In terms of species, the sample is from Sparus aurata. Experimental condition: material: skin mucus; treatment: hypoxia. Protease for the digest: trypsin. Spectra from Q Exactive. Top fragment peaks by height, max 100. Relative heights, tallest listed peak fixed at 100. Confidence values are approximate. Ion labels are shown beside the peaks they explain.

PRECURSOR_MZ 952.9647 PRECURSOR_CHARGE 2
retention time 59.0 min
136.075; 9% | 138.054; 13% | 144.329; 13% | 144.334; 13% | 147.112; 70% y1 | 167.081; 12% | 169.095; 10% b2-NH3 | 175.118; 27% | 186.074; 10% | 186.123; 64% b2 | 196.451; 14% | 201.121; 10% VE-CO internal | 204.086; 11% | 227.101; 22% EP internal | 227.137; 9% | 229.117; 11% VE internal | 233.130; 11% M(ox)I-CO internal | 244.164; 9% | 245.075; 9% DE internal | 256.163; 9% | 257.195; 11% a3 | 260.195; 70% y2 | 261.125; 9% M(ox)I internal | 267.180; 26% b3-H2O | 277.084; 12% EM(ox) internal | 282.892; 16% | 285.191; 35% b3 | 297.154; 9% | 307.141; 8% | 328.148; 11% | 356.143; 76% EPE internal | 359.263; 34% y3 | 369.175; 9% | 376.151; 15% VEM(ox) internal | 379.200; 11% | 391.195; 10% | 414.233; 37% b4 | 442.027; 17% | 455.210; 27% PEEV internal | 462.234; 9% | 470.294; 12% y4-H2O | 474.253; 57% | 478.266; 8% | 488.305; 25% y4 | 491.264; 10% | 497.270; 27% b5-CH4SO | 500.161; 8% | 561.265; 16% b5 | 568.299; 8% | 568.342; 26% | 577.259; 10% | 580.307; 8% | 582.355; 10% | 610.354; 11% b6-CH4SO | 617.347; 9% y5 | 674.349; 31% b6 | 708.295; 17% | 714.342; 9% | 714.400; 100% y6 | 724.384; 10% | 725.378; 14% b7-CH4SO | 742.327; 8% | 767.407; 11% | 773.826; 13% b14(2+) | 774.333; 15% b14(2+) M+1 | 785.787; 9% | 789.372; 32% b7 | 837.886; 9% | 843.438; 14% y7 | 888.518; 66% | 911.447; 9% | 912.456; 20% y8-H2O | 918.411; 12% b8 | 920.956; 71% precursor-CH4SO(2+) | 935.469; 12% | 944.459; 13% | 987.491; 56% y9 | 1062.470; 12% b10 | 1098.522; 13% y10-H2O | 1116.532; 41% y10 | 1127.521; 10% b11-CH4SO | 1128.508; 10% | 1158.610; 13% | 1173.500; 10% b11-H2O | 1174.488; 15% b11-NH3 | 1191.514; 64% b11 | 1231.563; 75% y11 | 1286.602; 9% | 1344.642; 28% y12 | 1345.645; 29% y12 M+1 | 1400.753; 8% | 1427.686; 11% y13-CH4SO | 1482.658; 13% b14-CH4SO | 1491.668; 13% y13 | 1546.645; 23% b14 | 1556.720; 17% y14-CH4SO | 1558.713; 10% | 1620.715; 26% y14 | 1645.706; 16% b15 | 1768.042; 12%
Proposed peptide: GKVEM(ox)IDEGSEPEEVIK, probability 99%
PTMs: oxidation on M5 | Molecular formula: C80H133N19O32S | Error: +3.3 ppm | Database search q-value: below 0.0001 | Protein: Scinderin like a (scinla, A0A671V506) | Location: 201-217 | Protein's organism: Sparus aurata